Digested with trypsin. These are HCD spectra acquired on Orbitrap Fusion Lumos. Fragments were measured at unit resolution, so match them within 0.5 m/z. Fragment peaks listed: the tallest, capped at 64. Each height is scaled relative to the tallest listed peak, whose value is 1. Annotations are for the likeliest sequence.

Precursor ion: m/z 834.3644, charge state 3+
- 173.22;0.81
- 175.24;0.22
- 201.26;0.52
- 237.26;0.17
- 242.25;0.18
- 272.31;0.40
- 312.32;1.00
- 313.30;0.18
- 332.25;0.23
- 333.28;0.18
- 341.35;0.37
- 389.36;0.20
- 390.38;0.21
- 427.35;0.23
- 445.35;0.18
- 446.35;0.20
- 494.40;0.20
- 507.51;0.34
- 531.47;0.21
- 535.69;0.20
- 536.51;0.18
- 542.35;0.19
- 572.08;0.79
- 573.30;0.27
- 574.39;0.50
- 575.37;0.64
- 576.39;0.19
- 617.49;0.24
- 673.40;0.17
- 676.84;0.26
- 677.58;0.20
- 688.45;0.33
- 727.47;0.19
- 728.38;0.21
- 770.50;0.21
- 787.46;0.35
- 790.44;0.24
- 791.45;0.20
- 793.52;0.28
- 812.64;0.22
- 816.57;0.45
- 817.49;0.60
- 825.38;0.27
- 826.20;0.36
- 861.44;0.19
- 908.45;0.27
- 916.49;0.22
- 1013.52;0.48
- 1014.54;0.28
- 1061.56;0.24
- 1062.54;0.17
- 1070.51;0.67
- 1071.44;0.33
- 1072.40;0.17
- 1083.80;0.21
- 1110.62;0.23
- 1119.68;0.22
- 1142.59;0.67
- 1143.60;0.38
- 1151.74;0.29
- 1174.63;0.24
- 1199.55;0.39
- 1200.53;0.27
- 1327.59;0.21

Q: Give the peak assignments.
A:
173.22  a_2
175.24  y_1
201.26  b_2
272.31  b_3
312.32  y_2
427.35  y_3
507.51  y_8^2+
531.47  b_9^2+
542.35  y_4
673.40  y_5
787.46  y_6
793.52  b_14^2+
916.49  y_7
1013.52  y_8
1014.54  y_8 iso1
1061.56  b_9
1062.54  b_9 iso1
1070.51  y_9
1071.44  y_9 iso1
1174.63  b_10
1199.55  y_10
1200.53  y_10 iso1
1327.59  y_11

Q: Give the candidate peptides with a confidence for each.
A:
1) SLAYIDHNM[Oxidation]LQEGPENMDDHR (prob. 98%)

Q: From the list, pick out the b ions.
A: b2, b3, b9, b10 and b14.